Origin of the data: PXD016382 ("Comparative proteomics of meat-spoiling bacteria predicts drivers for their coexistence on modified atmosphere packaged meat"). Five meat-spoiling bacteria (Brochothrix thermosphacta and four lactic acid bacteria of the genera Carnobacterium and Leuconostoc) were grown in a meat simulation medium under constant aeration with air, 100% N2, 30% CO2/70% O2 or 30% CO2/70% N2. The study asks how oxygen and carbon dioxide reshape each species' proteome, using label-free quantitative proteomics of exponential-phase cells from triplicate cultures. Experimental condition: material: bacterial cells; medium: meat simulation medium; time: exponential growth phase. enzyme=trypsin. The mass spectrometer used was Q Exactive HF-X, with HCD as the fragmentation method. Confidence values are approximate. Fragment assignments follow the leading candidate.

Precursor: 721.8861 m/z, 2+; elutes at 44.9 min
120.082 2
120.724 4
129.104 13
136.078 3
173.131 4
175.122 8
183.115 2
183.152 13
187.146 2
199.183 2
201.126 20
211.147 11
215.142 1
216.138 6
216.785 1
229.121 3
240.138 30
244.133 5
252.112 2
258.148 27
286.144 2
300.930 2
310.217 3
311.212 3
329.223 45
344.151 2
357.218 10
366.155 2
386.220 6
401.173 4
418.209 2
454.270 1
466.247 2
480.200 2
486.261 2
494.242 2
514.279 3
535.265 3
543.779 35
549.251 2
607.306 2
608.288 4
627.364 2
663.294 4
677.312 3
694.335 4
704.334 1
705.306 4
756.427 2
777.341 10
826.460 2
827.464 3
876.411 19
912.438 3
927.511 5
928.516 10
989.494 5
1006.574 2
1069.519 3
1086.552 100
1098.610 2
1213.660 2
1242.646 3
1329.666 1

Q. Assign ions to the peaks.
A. y1 +R 175.122, y3 +QD 418.209, y4 +M 549.251, y5 +N 663.294, y6 +N 777.341, y7 +V 876.411, y8 +I 989.494, y9 +P 1086.552, y9^2+ 543.779, y11 +GV 1242.646, y12 +S 1329.666, b2 +IS 201.126, b3 +G 258.148, b4 +V 357.218, b5 +P 454.270, y9-NH3 1069.519, y9-NH3^2+ 535.265, b2-H2O 183.115, b3-H2O 240.138, a2 173.131, a4 329.223, PI-CO internal 183.152, PI internal 211.147, SGV internal 244.133, VPI internal 310.217

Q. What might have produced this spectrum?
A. ISGVPIVNNMQDR
Est. probability: 0.99

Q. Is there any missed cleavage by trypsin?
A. The peptide contains none.

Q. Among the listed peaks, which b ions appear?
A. b2, b3, b4 and b5.

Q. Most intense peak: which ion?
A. m/z 1086.552 corresponds to y9, i.e. the last 9 residues (PIVNNMQDR), charge 1+.

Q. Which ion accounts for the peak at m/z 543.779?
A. The signal at m/z 543.779 is annotated y9^2+: the last 9 residues (PIVNNMQDR), charge 2+.